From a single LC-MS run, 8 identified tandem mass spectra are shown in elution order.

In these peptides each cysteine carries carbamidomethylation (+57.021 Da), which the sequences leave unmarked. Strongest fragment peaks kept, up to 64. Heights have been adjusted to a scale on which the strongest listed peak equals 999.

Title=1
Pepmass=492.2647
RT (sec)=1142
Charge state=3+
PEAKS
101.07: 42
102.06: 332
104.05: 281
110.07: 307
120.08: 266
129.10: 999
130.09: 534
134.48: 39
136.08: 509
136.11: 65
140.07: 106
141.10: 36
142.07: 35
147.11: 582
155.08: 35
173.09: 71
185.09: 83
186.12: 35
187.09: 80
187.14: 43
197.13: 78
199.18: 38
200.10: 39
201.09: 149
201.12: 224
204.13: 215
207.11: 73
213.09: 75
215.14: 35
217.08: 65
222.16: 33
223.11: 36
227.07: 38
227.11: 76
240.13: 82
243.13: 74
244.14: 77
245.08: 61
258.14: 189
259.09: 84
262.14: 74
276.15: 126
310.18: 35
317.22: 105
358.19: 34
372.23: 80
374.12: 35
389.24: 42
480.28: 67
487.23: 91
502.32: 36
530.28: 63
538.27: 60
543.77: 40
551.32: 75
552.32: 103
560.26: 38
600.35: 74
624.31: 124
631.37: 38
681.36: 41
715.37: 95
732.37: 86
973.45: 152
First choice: SRKVEDEELLEK
Estimated confidence: 0.99
Monoisotopic mass: 1473.7675 Da | Precursor mass error: +3.2 ppm
Fragment annotation: 129.10: y1-H2O; 147.11: y1; 130.09: y1-NH3; 102.06: E immonium; 258.14: y2-H2O; 973.45: b8; 276.15: y2; 715.37: b6; 487.23: b8++; 372.23: b3; 244.14: b2; 227.11: b2-NH3; 600.35: b5; 389.24: y3; 543.77: b9++; 631.37: y5; 502.32: y4; 374.12: int. EDE; 358.19: b6++

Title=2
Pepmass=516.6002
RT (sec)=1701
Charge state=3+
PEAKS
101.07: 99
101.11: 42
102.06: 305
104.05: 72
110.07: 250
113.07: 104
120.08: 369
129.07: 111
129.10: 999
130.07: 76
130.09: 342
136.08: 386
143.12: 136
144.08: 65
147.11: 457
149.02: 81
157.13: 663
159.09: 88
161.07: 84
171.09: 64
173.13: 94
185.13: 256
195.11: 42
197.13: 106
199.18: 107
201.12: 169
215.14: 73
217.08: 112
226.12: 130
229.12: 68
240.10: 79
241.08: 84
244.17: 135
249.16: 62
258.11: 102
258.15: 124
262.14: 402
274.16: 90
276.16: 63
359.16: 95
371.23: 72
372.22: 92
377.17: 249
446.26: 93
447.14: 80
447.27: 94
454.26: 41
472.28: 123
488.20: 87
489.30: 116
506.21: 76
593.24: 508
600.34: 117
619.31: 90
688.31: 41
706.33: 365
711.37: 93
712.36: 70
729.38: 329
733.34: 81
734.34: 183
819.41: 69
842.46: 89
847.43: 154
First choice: KLETQEILSEDDK
Estimated confidence: 0.99
Monoisotopic mass: 1546.7726 Da | Precursor mass error: +4.0 ppm
Fragment annotation: 129.10: y1-H2O; 593.24: y5; 147.11: y1; 262.14: y2; 706.33: y6; 130.09: y1-NH3; 729.38: b6; 102.06: E immonium; 377.17: y3; 472.28: b4; 600.34: b5; 101.07: Q immonium; 359.16: y3-H2O; 711.37: b6-H2O; 842.46: b7; 488.20: y4-H2O; 447.14: int. SEDD; 506.21: y4; 371.23: b3; 712.36: b6-NH3; 819.41: y7; 101.11: a1; 454.26: b4-H2O; 688.31: y6-H2O

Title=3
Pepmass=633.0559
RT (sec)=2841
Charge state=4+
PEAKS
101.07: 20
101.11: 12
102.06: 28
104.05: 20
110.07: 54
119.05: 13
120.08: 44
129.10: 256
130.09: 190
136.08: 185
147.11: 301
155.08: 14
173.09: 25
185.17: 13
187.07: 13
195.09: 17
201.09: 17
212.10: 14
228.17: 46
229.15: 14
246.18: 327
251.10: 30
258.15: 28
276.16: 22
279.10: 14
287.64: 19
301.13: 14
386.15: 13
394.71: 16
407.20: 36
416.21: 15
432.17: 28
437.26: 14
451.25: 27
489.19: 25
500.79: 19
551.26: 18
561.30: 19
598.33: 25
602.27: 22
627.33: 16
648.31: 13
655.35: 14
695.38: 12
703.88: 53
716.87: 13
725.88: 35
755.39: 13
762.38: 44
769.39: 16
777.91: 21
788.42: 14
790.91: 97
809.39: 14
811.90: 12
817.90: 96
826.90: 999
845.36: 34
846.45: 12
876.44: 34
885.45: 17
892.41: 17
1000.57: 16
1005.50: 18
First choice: MYHGIQDYDPNSPRVHLVMEK
Estimated confidence: 0.99
Monoisotopic mass: 2528.1940 Da | Precursor mass error: +0.2 ppm
Fragment annotation: 147.11: y1; 129.10: y1-H2O; 130.09: y1-NH3; 136.08: Y immonium; 110.07: H immonium; 703.88: y12++; 407.20: y3; 845.36: b7; 432.17: b3; 102.06: E immonium; 258.15: y2-H2O; 598.33: y10++; 489.19: b4; 276.16: y2; 602.27: b5; 101.07: Q immonium; 104.05: M immonium; 655.35: y11++; 101.11: K immonium

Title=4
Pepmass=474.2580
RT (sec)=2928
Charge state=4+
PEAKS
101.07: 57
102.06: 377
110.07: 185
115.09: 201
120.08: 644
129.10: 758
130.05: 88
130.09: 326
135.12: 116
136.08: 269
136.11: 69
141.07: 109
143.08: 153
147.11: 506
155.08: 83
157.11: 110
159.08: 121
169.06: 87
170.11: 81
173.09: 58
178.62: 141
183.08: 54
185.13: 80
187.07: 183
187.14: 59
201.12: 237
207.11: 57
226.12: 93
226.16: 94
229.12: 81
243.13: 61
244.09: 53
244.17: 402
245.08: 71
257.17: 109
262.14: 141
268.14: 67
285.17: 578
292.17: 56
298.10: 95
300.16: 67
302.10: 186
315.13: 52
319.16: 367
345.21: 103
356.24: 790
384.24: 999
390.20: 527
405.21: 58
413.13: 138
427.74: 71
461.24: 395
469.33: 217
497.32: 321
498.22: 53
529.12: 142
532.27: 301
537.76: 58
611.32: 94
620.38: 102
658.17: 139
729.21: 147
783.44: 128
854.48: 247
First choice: RQVLEGEDIAYKFTPK
Estimated confidence: 0.99
Monoisotopic mass: 1892.9996 Da | Precursor mass error: +1.7 ppm
Fragment annotation: 384.24: b3; 356.24: a3; 129.10: y1-H2O; 120.08: F immonium; 285.17: b2; 147.11: y1; 244.17: y2; 102.06: E immonium; 130.09: y1-NH3; 497.32: b4; 136.08: Y immonium; 854.48: y7; 201.12: int. DI-CO; 469.33: a4; 302.10: int. GED; 187.07: int. EG; 783.44: y6; 159.08: int. EG-CO; 257.17: a2; 345.21: y3; 620.38: y5; 226.16: y2-H2O; 169.06: int. EG-H2O; 229.12: int. DI; 185.13: int. IA; 245.08: int. ED; 427.74: y7++; 268.14: b2-NH3; 300.16: int. LEG; 243.13: int. LE; 101.07: Q immonium; 292.17: int. YK

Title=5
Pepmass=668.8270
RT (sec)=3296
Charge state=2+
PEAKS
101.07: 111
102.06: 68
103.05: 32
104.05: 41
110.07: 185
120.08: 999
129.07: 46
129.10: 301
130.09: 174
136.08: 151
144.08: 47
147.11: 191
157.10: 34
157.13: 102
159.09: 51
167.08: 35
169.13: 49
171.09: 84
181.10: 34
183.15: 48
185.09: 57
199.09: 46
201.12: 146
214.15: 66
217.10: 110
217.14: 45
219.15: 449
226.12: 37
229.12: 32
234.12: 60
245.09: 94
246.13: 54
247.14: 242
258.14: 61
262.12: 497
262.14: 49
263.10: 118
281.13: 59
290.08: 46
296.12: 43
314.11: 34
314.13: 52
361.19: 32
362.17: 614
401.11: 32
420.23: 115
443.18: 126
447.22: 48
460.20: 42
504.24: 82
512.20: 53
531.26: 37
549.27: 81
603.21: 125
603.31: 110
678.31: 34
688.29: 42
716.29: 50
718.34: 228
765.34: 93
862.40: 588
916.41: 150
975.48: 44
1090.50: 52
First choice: VFDIPSEECIK
Estimated confidence: 0.99
Monoisotopic mass: 1335.6381 Da | Precursor mass error: +1.0 ppm
Fragment annotation: 120.08: F immonium; 362.17: b3; 862.40: y7; 219.15: a2; 129.10: y1-H2O; 247.14: b2; 147.11: y1; 130.09: y1-NH3; 201.12: int. DI-CO; 443.18: int. PSEE; 603.21: int. PSEEC; 263.10: int. FD; 420.23: y3; 765.34: y6; 549.27: y4; 102.06: E immonium; 185.09: int. PS; 1090.50: y9; 314.13: int. PSE; 716.29: int. PSEECI; 290.08: int. EC; 975.48: y8; 296.12: int. PSE-H2O; 531.26: y4-H2O; 167.08: int. PS-H2O; 678.31: y5; 157.10: int. PS-CO; 229.12: int. DI

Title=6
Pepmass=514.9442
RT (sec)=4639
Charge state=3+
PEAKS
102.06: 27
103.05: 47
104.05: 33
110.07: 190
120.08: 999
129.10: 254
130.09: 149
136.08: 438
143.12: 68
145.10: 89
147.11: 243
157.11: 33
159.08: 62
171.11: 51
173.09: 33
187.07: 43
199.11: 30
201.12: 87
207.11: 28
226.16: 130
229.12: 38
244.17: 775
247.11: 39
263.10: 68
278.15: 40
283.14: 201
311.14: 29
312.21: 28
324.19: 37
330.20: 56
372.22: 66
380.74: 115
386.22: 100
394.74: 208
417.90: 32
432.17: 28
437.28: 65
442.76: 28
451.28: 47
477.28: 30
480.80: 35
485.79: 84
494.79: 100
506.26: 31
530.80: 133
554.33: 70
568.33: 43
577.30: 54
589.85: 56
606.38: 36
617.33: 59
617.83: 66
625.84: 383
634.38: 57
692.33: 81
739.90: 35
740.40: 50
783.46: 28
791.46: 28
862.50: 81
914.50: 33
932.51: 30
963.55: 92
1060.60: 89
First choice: FYTAPTAIRMLMK
Estimated confidence: 0.99
Monoisotopic mass: 1541.8098 Da | Precursor mass error: +0.6 ppm
Fragment annotation: 120.08: F immonium; 136.08: Y immonium; 129.10: y1-H2O; 147.11: y1; 283.14: a2; 130.09: y1-NH3; 530.80: y9++; 963.55: y8; 1060.60: y9; 862.50: y7; 278.15: y2; 104.05: M immonium; 311.14: b2; 791.46: y6

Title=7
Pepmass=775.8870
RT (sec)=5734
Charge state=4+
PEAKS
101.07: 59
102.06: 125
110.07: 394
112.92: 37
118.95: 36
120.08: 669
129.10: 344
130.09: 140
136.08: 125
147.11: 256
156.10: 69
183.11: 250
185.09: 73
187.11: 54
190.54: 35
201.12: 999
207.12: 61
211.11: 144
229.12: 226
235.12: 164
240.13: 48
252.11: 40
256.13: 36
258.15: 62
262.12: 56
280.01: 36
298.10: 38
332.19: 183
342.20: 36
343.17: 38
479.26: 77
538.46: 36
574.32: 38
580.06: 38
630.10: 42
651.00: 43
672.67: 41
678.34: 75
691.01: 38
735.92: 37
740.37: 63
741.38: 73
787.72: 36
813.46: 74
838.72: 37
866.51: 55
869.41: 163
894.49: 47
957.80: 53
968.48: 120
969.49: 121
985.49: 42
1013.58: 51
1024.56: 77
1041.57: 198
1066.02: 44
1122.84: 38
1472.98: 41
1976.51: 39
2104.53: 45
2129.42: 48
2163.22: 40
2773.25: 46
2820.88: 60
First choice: EVLADRPLFPHVLCHNYAVEFNFGQK
Estimated confidence: 0.90
Monoisotopic mass: 3099.5389 Da | Precursor mass error: -6.4 ppm
Fragment annotation: 201.12: a2; 120.08: F immonium; 110.07: H immonium; 129.10: y1-H2O; 147.11: y1; 229.12: b2; 1041.57: b9; 332.19: y3; 235.12: int. PH; 869.41: y7; 211.11: b2-H2O; 130.09: y1-NH3; 102.06: a1; 136.08: Y immonium; 969.49: y8 isotope; 968.48: y8; 479.26: y4; 740.37: y6; 258.15: y2-NH3; 207.12: int. PH-CO; 101.07: Q immonium; 262.12: int. FN; 866.51: a8; 1013.58: a9; 240.13: y4++; 894.49: b8; 985.49: b25+++; 252.11: int. HN; 343.17: int. ADR; 298.10: int. CH; 787.72: b20+++; 342.20: b3

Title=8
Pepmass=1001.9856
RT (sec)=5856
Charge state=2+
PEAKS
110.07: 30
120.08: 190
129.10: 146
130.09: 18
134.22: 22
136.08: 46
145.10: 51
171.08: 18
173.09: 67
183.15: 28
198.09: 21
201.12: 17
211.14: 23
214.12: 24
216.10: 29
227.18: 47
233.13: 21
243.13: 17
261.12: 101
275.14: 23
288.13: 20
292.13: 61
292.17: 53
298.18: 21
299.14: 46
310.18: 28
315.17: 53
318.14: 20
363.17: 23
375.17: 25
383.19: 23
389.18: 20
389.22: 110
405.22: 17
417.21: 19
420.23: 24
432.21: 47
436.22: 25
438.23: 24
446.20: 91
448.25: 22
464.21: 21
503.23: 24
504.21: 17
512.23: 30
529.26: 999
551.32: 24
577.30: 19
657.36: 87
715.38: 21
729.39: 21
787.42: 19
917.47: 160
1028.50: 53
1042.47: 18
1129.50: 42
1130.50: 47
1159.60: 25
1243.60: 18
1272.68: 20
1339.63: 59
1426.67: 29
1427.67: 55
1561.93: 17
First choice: TASGFISPLSAECMLQYK
Estimated confidence: 0.99
Monoisotopic mass: 2001.9540 Da | Precursor mass error: +1.3 ppm
Fragment annotation: 120.08: F immonium; 129.10: y1-H2O; 446.20: b5-H2O; 173.09: b2; 292.13: int. SGF; 1339.63: y11; 292.17: y2-H2O; 145.10: a2; 1130.50: y9 isotope; 299.14: b4-H2O; 136.08: Y immonium; 1129.50: y9; 1426.67: y12; 216.10: int. ASG; 310.18: y2; 436.22: a5; 438.23: y3; 551.32: y4; 420.23: y3-H2O; 363.17: int. ASGF; 298.18: int. ISP; 464.21: b5; 198.09: int. ASG-H2O; 577.30: b6; 1042.47: y8; 130.09: y1-NH3; 405.22: int. LQY

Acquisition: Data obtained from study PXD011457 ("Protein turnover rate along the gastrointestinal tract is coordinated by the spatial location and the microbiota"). The sample under study is from Mus musculus. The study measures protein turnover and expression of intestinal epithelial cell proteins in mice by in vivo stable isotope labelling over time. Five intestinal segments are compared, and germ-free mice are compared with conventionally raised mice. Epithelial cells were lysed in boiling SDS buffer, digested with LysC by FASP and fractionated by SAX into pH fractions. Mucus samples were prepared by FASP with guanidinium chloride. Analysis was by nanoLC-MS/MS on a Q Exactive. Frag. method: HCD.